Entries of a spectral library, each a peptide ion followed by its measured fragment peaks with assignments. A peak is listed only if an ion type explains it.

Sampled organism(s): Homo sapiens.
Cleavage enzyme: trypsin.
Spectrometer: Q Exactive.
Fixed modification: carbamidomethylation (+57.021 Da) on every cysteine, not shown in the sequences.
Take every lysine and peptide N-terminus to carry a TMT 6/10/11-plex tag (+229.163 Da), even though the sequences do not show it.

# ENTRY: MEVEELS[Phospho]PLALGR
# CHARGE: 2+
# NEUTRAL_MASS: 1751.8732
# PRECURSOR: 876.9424
# Mass	Relative intensity	assignment
158.092	9.4	y1-NH3
175.119	24.0	y1
230.170	100.0	cleaved tag
282.181	12.0	int. PLA
345.225	10.3	y3
361.211	15.7	b1
462.258	12.4	a2
490.253	28.4	b2
589.323	19.3	b3
626.398	32.4	y6
718.364	20.9	b4
827.951	64.7	precursor-H3PO4++
847.405	32.1	b5
1029.517	10.8	b7-H3PO4
//
Estimated confidence: near certain, 99%

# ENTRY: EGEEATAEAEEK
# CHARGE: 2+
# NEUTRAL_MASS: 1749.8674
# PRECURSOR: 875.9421
# Mass	Relative intensity	assignment
201.087	4.6	int. EA
230.170	100.0	cleaved tag
259.092	2.8	int. EE
331.216	14.2	a1
359.212	22.5	b1
359.247	3.2	y1-NH3
376.275	38.3	y1
416.234	7.5	b2
505.318	19.1	y2
517.280	13.4	a3
545.275	23.8	b3
634.360	10.9	y3
646.323	13.1	a4
674.317	30.4	b4
705.397	18.5	y4
717.361	7.1	a5
745.354	22.1	b5
818.407	8.4	a6
828.388	3.8	b6-H2O
834.440	8.8	y5
846.402	21.7	b6
866.934	5.0	precursor-H2O++
899.431	4.4	b7-H2O
905.475	11.1	y6
917.442	12.4	b7
1006.525	8.7	y7
1018.484	6.1	a8
1046.479	23.3	b8
1077.562	9.3	y8
1117.520	12.2	b9
1206.601	5.0	y9
1246.561	10.9	b10
1375.597	6.7	b11
1392.662	8.4	y11
//
Estimated confidence: near certain, 99%

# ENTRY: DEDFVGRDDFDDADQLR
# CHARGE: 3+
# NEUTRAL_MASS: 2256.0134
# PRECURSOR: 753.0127
# Mass	Relative intensity	assignment
112.087	14.8	imm. R-NH3
120.080	66.7	imm. F
158.092	31.8	y1-NH3
159.076	8.5	int. DA-CO
175.119	82.2	y1
187.071	9.4	int. DA
230.169	35.7	cleaved tag
245.077	9.6	int. ED
271.175	11.5	y2-NH3
345.197	21.3	b1
357.176	18.4	int. DQL
399.234	8.8	y3-NH3
416.260	57.2	y3
474.238	13.1	b2
582.278	14.7	b8++
589.265	100.0	b3
602.324	40.3	y5
639.792	32.2	b9++
708.338	15.3	a4
717.350	30.8	y6
736.333	44.5	b4
770.837	20.5	b11++
828.351	42.6	b12++
832.377	9.5	y7
834.882	13.0	y14++
835.401	17.8	b5
921.383	26.5	b14++
979.445	17.0	y8
1094.474	9.3	y9
//
Estimated confidence: near certain, 99%

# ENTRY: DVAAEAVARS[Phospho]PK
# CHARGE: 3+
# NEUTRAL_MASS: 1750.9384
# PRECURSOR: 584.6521
# Mass	Relative intensity	assignment
112.087	4.9	imm. R-NH3
230.170	100.0	cleaved tag
345.196	19.9	b1
376.274	33.5	y1
416.268	6.7	a2
444.265	8.7	b2
470.299	4.7	y7-H3PO4++
473.327	37.3	y2
515.301	13.9	b3
542.349	6.3	y3-H3PO4
551.994	20.4	precursor-H3PO4+++
556.815	6.2	b9++
586.336	18.4	b4
591.325	11.1	b10-H3PO4++
687.384	4.4	a5
715.380	28.3	b5
786.416	23.8	b6
885.485	8.2	b7
956.517	3.4	b8
//
Estimated confidence: near certain, 99%